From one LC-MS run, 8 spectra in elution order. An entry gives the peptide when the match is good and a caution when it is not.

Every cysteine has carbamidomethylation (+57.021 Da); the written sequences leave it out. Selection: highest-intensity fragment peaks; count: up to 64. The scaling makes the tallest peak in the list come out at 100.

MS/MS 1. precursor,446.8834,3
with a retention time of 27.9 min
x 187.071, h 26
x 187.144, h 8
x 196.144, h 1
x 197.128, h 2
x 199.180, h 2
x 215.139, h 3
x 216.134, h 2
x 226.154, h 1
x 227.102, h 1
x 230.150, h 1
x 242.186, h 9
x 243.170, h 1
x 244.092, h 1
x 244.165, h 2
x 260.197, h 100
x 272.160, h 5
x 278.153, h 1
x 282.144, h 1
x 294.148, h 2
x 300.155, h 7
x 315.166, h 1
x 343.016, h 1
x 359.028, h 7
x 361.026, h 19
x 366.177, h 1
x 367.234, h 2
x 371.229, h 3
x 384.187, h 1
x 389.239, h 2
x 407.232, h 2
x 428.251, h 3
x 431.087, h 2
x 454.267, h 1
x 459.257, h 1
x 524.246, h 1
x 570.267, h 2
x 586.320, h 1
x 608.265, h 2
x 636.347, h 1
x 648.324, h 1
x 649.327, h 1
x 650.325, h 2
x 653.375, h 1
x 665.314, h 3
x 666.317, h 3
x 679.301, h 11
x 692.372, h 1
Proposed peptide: EGSKWTDQIM[+15.9949]K
How sure: 0.90
Molecular formula: C57H91N15O20S; Calculated mass: 1337.6286 Da; Intensity explained: 15%; Bond coverage: 4 of 10; Observed mass: 1337.628 Da
Ions assigned:
b2	187.071
y2	294.148
y5	650.325
b5-H2O	570.267
y3	407.232
b4-H2O	384.187
y2-CH4SO	230.150
y5-CH4SO	586.320

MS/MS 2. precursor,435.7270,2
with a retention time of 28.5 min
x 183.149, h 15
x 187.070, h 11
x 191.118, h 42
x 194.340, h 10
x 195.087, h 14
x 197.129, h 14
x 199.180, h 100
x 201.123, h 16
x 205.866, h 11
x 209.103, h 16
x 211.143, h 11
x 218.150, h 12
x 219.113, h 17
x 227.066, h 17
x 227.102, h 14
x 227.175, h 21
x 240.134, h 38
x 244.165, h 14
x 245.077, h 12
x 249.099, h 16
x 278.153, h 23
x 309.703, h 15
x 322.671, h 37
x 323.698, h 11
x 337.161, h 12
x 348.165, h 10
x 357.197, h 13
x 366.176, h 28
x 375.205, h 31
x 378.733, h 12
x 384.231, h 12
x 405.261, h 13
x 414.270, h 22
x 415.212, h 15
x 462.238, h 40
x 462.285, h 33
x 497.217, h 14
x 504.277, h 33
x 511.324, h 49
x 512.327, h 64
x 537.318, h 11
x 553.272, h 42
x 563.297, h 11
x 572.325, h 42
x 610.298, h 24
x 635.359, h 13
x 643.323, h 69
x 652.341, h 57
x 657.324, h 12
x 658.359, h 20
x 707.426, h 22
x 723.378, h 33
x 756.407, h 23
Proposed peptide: FAVNTYR
How sure: 0.85
Molecular formula: C40H59N11O11; Calculated mass: 869.4396 Da; Intensity explained: 15%; Bond coverage: 3 of 6; Observed mass: 869.439 Da
Ions assigned:
y5	652.341
a2	191.118
y4	553.272
y6	723.378
b2	219.113

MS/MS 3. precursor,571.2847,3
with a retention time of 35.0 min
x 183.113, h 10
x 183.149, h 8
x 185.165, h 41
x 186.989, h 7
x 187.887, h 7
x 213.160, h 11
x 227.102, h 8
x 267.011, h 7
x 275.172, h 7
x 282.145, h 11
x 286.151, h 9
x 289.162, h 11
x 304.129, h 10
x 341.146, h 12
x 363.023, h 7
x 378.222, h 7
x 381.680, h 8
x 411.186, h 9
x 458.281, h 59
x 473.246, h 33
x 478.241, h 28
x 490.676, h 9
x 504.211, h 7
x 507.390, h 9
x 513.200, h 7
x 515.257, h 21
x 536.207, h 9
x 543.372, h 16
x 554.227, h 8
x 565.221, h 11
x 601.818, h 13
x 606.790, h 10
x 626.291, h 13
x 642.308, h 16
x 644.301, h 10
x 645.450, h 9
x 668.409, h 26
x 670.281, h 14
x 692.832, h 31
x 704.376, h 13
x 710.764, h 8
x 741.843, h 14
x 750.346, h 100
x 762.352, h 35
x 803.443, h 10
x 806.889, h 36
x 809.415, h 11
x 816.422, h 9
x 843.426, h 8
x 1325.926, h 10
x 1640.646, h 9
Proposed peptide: VLDTAAADYANEFRR
How sure: 0.90
Molecular formula: C74H114N22O25; Calculated mass: 1710.8325 Da; Intensity explained: 33%; Bond coverage: 6 of 14; Observed mass: 1710.832 Da
Ions assigned:
y13^2	750.346
a2	185.165
y14^2	806.889
y12^2	692.832
y7^2	478.241
y11^2	642.308
b2	213.160
y10^2	606.790

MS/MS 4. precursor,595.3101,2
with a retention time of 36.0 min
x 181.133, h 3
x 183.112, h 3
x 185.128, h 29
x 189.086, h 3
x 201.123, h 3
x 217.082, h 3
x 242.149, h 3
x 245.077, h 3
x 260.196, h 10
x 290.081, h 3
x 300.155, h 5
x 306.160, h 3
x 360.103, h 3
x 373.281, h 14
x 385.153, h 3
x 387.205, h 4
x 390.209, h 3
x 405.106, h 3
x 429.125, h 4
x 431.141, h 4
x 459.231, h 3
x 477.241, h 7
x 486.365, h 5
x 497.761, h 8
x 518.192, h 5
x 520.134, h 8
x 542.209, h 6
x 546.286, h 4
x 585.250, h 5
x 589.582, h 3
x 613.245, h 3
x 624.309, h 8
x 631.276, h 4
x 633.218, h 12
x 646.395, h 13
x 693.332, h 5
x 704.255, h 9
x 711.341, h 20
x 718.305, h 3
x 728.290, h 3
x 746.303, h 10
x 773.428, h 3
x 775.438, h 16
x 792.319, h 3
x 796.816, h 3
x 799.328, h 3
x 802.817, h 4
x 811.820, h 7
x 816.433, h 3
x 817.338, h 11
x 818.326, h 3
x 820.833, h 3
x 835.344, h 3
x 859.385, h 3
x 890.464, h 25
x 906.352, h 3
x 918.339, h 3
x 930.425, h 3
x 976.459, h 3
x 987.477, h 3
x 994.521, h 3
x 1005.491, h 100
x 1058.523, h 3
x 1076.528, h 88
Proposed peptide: IADDECILIK
How sure: 0.99
Molecular formula: C51H88N12O18S; Calculated mass: 1188.6060 Da; Intensity explained: 68%; Bond coverage: 8 of 9; Observed mass: 1188.606 Da
Ions assigned:
y8	1005.491
y9	1076.528
b2	185.128
y7	890.464
y6	775.438
y3	373.281
y5	646.395
b7	817.338
y2	260.196
b6	704.255
internal DDEC	520.134
y4	486.365
internal DECI	518.192
b3	300.155
internal CIL	387.205
internal ADDE	431.141
y8-H2O	987.477
b8	930.425
internal DEC	405.106
internal DE	245.077
internal EC	290.081
b7-H2O	799.328
internal DDE	360.103
y9-H2O	1058.523
internal DE-CO	217.082

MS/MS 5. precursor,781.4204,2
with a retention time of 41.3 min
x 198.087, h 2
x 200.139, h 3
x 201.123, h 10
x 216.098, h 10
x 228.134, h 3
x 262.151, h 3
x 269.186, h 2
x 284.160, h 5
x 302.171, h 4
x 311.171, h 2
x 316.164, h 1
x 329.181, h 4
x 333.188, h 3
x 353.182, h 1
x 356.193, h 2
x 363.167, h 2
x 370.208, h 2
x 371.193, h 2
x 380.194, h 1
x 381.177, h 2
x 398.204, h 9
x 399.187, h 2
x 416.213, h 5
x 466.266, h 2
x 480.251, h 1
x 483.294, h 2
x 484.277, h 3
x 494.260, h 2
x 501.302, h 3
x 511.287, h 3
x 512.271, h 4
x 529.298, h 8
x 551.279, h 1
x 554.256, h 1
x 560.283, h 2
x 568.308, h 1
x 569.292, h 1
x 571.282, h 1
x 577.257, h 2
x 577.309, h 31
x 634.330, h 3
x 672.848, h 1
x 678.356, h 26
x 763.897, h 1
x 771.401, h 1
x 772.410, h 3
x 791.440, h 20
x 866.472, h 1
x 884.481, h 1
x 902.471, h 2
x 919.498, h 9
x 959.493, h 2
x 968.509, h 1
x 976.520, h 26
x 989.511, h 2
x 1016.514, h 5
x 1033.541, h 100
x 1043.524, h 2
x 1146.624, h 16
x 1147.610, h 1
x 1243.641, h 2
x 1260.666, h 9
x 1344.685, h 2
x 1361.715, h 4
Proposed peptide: SLTNLGGQITPFASR
How sure: 0.99
Molecular formula: C68H112N20O22; Calculated mass: 1560.8260 Da; Intensity explained: 90%; Bond coverage: 12 of 14; Observed mass: 1560.826 Da
Ions assigned:
y10	1033.541
y5	577.309
y9	976.520
y6	678.356
y7	791.440
y11	1146.624
internal TN	216.098
b2	201.123
y12	1260.666
b4-H2O	398.204
y8	919.498
b5	529.298
y10-NH3	1016.514
b3-H2O	284.160
b4	416.213
y13	1361.715
b5-NH3	512.271
b3	302.171
internal LTN	329.181
y2	262.151
b5-H2O	511.287
y3	333.188
internal NL	228.134
precursor-H2O^2	772.410
a5	501.302
internal NL-CO	200.139
y13-NH3	1344.685
y5-NH3	560.283
internal TN-H2O	198.087
internal LGGQ	356.193
internal LTN-H2O	311.171
y9-NH3	959.493
y8-NH3	902.471
b4-NH3	399.187
y12-NH3	1243.641
b8	771.401
b9	884.481
y13-NH3^2	672.848
y3-NH3	316.164
y4	480.251
b6-NH3	569.292
b9-H2O	866.472
b10-NH3	968.509
b6-H2O	568.308

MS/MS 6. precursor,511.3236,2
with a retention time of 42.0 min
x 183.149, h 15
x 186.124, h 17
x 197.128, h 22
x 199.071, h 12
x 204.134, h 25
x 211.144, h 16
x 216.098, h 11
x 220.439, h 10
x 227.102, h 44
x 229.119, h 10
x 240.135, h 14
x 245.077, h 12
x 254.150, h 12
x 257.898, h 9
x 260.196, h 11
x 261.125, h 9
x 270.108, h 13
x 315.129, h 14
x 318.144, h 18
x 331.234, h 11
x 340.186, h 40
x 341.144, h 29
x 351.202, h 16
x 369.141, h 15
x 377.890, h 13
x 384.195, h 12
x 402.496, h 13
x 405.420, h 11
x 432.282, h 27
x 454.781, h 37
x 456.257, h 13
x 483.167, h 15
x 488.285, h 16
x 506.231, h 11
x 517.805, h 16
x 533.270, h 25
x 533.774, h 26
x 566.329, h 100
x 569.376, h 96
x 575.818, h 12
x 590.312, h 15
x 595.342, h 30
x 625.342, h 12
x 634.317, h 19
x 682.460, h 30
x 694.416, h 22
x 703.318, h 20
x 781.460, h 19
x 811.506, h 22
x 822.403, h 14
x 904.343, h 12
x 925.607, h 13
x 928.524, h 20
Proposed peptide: LPEIPVVVR
How sure: 0.98
Molecular formula: C48H84N12O12; Calculated mass: 1020.6332 Da; Intensity explained: 23%; Bond coverage: 4 of 8; Observed mass: 1020.633 Da
Ions assigned:
y5	569.376
b3	340.186
y8^2	454.781
y6	682.460
y7	811.506
b2	211.144
a2	183.149

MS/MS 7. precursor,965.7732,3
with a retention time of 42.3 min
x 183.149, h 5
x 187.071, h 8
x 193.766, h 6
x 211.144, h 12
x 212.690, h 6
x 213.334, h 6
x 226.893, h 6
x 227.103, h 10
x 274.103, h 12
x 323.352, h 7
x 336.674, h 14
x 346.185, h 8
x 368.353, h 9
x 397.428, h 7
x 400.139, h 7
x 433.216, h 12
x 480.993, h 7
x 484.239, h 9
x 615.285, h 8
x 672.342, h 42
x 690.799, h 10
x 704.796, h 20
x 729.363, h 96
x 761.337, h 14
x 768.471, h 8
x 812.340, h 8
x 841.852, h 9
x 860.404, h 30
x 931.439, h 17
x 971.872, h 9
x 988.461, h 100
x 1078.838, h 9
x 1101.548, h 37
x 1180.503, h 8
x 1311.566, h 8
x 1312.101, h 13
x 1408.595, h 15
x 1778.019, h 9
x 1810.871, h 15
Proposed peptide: SGEPLMSDMHPSPEGEILGAMGPAASGNR
How sure: 0.90
Molecular formula: C119H191N35O43S3; Calculated mass: 2894.2997 Da; Intensity explained: 68%; Bond coverage: 12 of 28; Observed mass: 2894.298 Da
Ions assigned:
y11	988.461
y8	729.363
y7	672.342
y12	1101.548
y9	860.404
y10	931.439
y19	1810.871
y7^2	336.674
b3	274.103
internal PL	211.144
y4	433.216
internal EP	227.103
b5	484.239
y3	346.185
internal GE	187.071
b6	615.285
internal PL-CO	183.149

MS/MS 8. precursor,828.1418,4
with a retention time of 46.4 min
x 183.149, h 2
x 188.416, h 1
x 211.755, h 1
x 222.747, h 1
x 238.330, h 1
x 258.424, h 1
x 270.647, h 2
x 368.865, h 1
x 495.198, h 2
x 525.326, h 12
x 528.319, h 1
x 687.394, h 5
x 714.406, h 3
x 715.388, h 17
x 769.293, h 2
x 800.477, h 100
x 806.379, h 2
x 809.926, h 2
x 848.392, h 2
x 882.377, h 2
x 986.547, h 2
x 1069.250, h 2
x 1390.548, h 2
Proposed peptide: HICDDQLMDFDALKDSQSGLGTAAVIVM[+15.9949]DK
How sure: 0.40
Competing matches: HICDDQLM[+15.9949]DFDALKDSQSGLGTAAVIVMDK (0.20)
The site of the modification is ambiguous.
Observed mass: 3308.538 Da
Ions assigned (best match):
b6	769.293
b7	882.377
b11	1390.548

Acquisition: In terms of species, the sample is from Thermochaetoides thermophila. Digestion protease: trypsin. Spectra were recorded on Orbitrap Fusion Lumos using HCD fragmentation.